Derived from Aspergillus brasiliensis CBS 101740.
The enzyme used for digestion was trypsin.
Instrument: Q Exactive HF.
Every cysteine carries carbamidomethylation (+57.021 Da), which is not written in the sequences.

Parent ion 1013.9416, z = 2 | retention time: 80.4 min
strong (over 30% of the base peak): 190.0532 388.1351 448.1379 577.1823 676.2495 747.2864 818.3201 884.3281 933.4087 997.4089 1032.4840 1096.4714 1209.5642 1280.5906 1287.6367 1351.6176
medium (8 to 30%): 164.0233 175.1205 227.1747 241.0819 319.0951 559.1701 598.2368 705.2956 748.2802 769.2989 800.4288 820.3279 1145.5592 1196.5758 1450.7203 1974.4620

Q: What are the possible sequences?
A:
1) (ac)-M(ox)EEEVAALVIDNGSGM(ox)CK	0.99

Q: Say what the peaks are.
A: y5 598.2368 | y7 769.2989 | y8 884.3281 | y9 997.4089 | y10 1096.4714 | y11 1209.5642 | y12 1280.5906 | y13 1351.6176 | y14 1450.7203 | b1 190.0532 | b2 319.0951 | b3 448.1379 | b4 577.1823 | b5 676.2495 | b6 747.2864 | b7 818.3201 | y7-CH4SO 705.2956 | y8-CH4SO 820.3279 | y9-CH4SO 933.4087 | y10-CH4SO 1032.4840 | y11-CH4SO 1145.5592 | y13-CH4SO 1287.6367 | b4-H2O 559.1701 | int EEE 388.1351

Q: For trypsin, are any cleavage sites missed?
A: Count: 0.

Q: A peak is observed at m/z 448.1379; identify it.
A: Peak at m/z 448.1379, assigned b3: the first 3 residues (MEE), charge 1+.

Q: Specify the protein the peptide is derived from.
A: Actin, gamma (ASPBRDRAFT_46489, A0A1L9UBY1), residues 1 to 18.

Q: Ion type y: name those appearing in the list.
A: y5, y7, y8, y9, y10, y11, y12, y13 and y14.